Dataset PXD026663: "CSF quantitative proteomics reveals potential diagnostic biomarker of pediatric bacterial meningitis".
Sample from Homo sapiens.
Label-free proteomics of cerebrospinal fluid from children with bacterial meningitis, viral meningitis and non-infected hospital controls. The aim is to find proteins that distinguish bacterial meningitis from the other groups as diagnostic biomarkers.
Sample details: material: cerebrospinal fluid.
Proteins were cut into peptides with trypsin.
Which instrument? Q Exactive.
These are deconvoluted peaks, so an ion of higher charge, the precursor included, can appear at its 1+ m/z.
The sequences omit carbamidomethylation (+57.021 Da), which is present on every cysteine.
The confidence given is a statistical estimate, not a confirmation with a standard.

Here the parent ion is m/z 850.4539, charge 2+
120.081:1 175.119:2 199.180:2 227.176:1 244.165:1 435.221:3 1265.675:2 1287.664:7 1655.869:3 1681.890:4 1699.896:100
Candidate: LIADLGSTSITNLGFR and a sodium ion in place of a proton (+21.982 Da), position not fixed by the fragments (0.40); something unlisted (0.60)
Measured neutral mass: 1698.893 Da
Fragment assignments:
175.12 → y1
1265.68 → y12
227.18 → b2
435.22 → b4
199.18 → a2
1699.90 → precursor
120.08 → Imm-F